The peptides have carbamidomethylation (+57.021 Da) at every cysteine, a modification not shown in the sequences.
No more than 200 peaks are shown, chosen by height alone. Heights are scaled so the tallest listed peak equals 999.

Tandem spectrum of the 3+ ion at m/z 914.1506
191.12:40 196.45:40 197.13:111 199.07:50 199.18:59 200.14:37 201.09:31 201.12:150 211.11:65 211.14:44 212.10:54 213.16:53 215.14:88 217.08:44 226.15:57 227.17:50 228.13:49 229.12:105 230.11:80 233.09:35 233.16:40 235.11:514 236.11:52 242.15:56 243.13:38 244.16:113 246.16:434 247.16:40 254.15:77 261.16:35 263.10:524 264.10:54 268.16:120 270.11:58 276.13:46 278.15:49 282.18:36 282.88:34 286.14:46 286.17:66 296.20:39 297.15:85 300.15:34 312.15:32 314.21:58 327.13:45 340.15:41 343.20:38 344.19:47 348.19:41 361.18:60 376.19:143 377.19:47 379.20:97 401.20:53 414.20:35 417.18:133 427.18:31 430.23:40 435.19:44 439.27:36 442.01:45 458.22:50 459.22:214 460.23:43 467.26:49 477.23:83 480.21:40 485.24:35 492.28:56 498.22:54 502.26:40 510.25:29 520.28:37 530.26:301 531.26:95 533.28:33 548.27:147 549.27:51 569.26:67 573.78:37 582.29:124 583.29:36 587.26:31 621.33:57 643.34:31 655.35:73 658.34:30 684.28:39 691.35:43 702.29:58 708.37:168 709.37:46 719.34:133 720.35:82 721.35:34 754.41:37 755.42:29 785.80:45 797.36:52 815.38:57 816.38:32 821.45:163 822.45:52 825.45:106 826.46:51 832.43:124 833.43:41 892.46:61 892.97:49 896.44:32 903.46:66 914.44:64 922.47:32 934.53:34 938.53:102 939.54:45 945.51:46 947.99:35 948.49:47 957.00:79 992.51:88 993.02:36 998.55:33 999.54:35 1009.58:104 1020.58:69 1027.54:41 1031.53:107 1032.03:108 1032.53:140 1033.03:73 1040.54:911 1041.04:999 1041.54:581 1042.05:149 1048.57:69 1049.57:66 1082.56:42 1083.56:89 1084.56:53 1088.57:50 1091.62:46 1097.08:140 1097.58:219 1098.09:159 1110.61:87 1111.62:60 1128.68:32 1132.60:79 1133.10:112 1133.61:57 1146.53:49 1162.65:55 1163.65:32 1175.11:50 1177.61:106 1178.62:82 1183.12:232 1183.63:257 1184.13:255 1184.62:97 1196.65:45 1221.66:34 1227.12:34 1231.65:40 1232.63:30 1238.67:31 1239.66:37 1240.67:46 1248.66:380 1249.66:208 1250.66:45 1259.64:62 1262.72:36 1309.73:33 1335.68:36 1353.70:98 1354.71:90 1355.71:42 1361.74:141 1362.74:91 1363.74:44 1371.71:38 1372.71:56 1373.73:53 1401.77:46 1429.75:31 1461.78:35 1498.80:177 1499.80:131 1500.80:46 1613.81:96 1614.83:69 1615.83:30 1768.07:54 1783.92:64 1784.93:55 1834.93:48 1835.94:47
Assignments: y2 +AR at 246.16; y3 +D at 361.18; y5 +FL at 621.33; y6 +S at 708.37; y7 +L at 821.45; y8 +I at 934.53; y9 +N at 1048.57; y10 +E at 1177.61; y11 +A at 1248.66; y12 +I at 1361.74; y13 +H at 1498.80; y14 +D at 1613.81; y16 +GL at 1783.92; y16^2+ at 892.46; y19^2+ +PAQ at 1040.54; y20^2+ +L at 1097.08; y21^2+ +A at 1132.60; y22^2+ +T at 1183.12; y23^2+ +I at 1239.66; b2 +DF at 263.10; b3 +I at 376.19; b4 +T at 477.23; b5 +A at 548.27; y17-17^2+ at 947.99; y19-18^2+ at 1031.53; y20-17^2+ at 1088.57; b4-18 at 459.22; b5-18 at 530.26; b6-18 at 643.34; a2 at 235.11; a3 at 348.19; a5 at 520.28; IT-18 internal at 197.13; IL-28 internal at 199.18; NI-28 internal at 200.14; AE internal at 201.09; LS internal at 201.12; LP internal at 211.14; IT internal at 215.14; IL internal at 227.17; NI internal at 228.13; LD internal at 229.12; FI-28 internal at 233.16; FI internal at 261.16; ITA-18 internal at 268.16; ALP internal at 282.18; GLD internal at 286.14; ITA internal at 286.17; ILS-18 internal at 296.20; PAQ internal at 297.15; LDA internal at 300.15; ILS internal at 314.21; QGLD internal at 414.20; PAQGL internal at 467.26; PAQGLD internal at 582.29; a2 iso1 at 236.11; y2 iso1 at 247.16; b2 iso1 at 264.10; b3 iso1 at 377.19; b4-18 iso1 at 460.23; b5-18 iso1 at 531.26; b5 iso1 at 549.27; PAQGLD internal iso1 at 583.29; y6 iso1 at 709.37; y7 iso1 at 822.45; y16^2+ iso1 at 892.97; y17-17^2+ iso1 at 948.49; y19-18^2+ iso1 at 1032.03; y19-18^2+ iso2 at 1032.53; y19-18^2+ iso3 at 1033.03; y19^2+ iso1 at 1041.04; y19^2+ iso2 at 1041.54; y19^2+ iso3 at 1042.05; y9 iso1 at 1049.57; y20^2+ iso1 at 1097.58; y20^2+ iso2 at 1098.09; y21^2+ iso1 at 1133.10; y21^2+ iso2 at 1133.61; y10 iso1 at 1178.62; y22^2+ iso1 at 1183.63; y22^2+ iso2 at 1184.13; y22^2+ iso3 at 1184.62; y11 iso1 at 1249.66; y11 iso2 at 1250.66; y12 iso1 at 1362.74; y12 iso2 at 1363.74; y13 iso1 at 1499.80; y13 iso2 at 1500.80; y14 iso1 at 1614.83; y14 iso2 at 1615.83; y16 iso1 at 1784.93
Peptide candidates:
#1 DFITALPAQGLDHIAENILSFLDAR [99%]
Elemental formula: C124H194N32O38 | Calculated monoisotopic mass: 2739.4232 Da | Error: +2.5 ppm | Backbone bonds with an ion: 18 of 24 | Source protein: F-box and WD repeat domain containing 11a (FBXW11, A0A671U547) | Protein positions: 138-162 | Measured neutral mass: 2739.430 Da

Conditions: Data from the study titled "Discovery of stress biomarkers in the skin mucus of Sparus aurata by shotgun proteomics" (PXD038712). Taxon: Sparus aurata. Digestion protease: trypsin. The mass spectrometer was Q Exactive.